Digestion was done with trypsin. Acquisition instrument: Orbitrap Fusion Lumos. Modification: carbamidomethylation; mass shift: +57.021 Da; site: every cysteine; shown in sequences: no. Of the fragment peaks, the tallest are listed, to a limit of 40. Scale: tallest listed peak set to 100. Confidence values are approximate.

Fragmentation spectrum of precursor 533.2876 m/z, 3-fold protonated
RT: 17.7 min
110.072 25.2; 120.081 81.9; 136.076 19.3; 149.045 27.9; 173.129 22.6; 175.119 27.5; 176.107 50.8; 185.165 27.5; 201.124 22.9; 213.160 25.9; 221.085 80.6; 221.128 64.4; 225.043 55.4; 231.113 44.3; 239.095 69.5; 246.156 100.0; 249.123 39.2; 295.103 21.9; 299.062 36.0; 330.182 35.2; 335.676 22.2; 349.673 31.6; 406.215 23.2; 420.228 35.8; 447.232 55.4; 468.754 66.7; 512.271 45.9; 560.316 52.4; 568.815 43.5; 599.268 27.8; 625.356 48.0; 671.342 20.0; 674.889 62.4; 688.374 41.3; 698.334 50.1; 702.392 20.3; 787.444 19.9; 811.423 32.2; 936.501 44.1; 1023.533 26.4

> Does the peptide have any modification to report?
Yes, the peptide is modified: cyclisation to pyroglutamate on the N-terminus.

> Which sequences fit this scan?
(pyro)-QGHGHVVIVQIGSQR
Probability: 99%

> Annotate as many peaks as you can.
y1 = 175.119 | y4 = 447.232 | y5 = 560.316 | y6 = 688.374 | y7 = 787.444 | b6 = 599.268 | b7 = 698.334 | b7(2+) = 349.673 | b8 = 811.423 | b8(2+) = 406.215 | y6-NH3 = 671.342 | imm H = 110.072

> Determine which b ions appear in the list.
b6, b7 and b8.

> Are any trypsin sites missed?
None were missed.